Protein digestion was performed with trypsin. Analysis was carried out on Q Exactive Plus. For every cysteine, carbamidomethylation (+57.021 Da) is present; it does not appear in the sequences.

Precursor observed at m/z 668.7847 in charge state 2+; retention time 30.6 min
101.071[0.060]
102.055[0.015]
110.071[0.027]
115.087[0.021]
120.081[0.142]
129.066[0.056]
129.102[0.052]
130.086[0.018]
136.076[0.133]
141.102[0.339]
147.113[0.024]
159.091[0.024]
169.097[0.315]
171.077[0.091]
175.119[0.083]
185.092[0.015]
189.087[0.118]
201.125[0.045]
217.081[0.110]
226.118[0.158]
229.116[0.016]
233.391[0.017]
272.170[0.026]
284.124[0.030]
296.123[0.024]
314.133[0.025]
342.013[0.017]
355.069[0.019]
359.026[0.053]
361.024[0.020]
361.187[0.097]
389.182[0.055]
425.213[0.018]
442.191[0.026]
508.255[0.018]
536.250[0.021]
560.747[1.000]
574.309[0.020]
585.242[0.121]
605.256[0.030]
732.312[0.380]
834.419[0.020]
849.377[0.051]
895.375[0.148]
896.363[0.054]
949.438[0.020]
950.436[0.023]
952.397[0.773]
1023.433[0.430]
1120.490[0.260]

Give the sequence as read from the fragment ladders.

Precursor neutral mass is 1335.555 Da (m/z 668.7847, charge state 2+).

y fragments, read from the C-terminus, starting with one water and one proton (19.018):
y1 175.119: +156.101 = R
y3 425.213: +250.094 = a gap (could be S + Y, in either order)
y4 585.242: +160.029 = C(+57.02)
y5 732.312: +147.070 = F
y6 895.375: +163.063 = Y
y7 952.397: +57.022 = G
y8 1023.433: +71.036 = A
y9 1120.490: +97.057 = P
Last y ion to MH+: 216.07 = a gap (could be D + T, or E + S, in either order)

From a start of one proton (1.007), the b ions read from the N-terminal end:
b2 217.081: +216.074 = a gap (could be D + T, or E + S, in either order)
b3 314.133: +97.052 = P
b 442.191: +128.058 = a gap (could be Q, or A + G, in either order)
b 605.256: +163.065 = Y

Reading, N- to C-terminus: [216.074 Da]PAGYFC[250.094 Da]R (unresolved stretches are given as masses).

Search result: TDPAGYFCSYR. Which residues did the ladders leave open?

TD accounts for the 216.074 gap (calc. 216.075).
SY accounts for the 250.094 gap (calc. 250.095).
Calculated mass 1335.555 Da; observed 1335.555 Da.

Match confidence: 99%
What each peak is:
101.071	internal-AG-28
120.081	imm. F
129.066	internal-AG
136.076	imm. Y
141.102	internal-PA-28
169.097	internal-PA
175.119	y1
189.087	a2
217.081	b2
226.118	internal-PAG
284.124	internal-DPA
296.123	b3-18
314.133	b3
389.182	internal-PAGY
425.213	y3
442.191	b5
536.250	internal-PAGYF
560.747	y9^2
585.242	y4
605.256	b6
732.312	y5
895.375	y6
952.397	y7
1023.433	y8
1120.490	y9